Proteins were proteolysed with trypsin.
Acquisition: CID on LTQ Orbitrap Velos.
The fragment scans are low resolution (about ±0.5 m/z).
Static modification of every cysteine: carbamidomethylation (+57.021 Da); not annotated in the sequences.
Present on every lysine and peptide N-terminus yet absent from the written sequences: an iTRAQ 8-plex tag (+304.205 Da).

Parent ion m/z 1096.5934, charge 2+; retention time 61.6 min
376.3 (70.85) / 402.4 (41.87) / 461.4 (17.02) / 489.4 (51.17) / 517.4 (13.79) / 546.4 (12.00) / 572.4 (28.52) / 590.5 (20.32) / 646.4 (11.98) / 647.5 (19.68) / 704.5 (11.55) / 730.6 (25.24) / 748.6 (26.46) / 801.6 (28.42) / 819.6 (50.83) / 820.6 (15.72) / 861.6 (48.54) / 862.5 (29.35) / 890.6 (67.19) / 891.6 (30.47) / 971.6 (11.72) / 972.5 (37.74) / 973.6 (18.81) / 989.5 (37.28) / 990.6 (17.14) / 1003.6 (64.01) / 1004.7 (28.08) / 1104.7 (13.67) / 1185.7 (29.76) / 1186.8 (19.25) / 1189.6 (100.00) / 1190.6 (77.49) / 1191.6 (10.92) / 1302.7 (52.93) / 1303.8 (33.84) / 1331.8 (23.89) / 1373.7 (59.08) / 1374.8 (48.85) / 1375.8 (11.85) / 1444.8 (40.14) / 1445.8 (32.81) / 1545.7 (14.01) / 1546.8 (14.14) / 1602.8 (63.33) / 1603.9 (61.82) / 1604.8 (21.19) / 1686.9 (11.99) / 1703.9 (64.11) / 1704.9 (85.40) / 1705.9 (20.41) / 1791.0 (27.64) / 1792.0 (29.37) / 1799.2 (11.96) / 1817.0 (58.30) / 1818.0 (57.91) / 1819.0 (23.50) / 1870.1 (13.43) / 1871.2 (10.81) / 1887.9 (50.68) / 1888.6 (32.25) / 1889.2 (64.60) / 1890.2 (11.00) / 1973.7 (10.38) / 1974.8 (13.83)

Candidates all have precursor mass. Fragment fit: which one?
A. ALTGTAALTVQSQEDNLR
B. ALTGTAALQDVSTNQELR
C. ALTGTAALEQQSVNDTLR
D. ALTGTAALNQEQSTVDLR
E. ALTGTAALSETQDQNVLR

A, i.e. ALTGTAALTVQSQEDNLR. b and y ions matched in the spectrum: 26 for A, 17 for B, 17 for C, 18 for D and 18 for E.

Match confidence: 0.99
Annotated peaks: 402.4 -> y3, 517.4 -> y4, 646.4 -> y5, 861.6 -> y7, 989.5 -> y8, 1189.6 -> y10, 1302.7 -> y11, 1373.7 -> y12, 1444.8 -> y13, 1545.7 -> y14, 1602.8 -> y15, 1703.9 -> y16, 1817.0 -> y17, 376.3 -> b1, 489.4 -> b2, 590.5 -> b3, 647.5 -> b4, 748.6 -> b5, 819.6 -> b6, 890.6 -> b7, 1003.6 -> b8, 1104.7 -> b9, 1331.8 -> b11, 1791.0 -> b15, 971.6 -> y8-H2O, 972.5 -> y8-NH3, 1686.9 -> y16-NH3, 572.4 -> b3-H2O, 730.6 -> b5-H2O, 801.6 -> b6-H2O, 1185.7 -> b10-H2O, 461.4 -> a2, 820.6 -> b6 13C, 862.5 -> y7 13C, 891.6 -> b7 13C, 973.6 -> y8-NH3 13C, 990.6 -> y8 13C, 1004.7 -> b8 13C, 1186.8 -> b10-H2O 13C, 1190.6 -> y10 13C, 1303.8 -> y11 13C, 1374.8 -> y12 13C, 1445.8 -> y13 13C, 1603.9 -> y15 13C, 1792.0 -> b15 13C, 1818.0 -> y17 13C